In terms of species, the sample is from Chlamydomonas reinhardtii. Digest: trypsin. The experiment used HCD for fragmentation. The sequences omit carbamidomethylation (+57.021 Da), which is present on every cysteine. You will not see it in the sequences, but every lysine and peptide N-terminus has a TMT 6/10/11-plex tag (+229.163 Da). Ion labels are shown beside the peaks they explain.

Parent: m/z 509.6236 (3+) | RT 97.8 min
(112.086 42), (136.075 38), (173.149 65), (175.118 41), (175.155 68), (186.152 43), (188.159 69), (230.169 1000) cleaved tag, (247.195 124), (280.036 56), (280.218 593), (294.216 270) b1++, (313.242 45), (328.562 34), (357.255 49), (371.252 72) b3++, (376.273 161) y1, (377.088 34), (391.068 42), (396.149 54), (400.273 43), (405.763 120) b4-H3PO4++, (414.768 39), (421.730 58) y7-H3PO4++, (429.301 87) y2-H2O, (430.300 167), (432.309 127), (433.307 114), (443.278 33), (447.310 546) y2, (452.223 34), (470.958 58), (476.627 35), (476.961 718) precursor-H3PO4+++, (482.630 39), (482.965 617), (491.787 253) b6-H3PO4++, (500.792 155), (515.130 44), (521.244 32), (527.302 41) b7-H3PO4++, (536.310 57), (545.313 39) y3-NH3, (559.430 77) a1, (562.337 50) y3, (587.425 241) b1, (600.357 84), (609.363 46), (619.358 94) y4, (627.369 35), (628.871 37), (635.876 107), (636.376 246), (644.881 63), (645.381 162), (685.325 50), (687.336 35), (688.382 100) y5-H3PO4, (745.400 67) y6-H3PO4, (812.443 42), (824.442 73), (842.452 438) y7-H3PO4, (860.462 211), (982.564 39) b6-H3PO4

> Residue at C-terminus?
Lysine, written K.

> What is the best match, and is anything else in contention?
{"KPGS(ph)GDAK": "almost certain"}

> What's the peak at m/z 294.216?
The identity of the m/z 294.216 peak is b1++: the first residue (K), charge 2+.

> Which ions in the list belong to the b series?
b1 and b3.

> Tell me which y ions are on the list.
y1, y2, y3 and y4.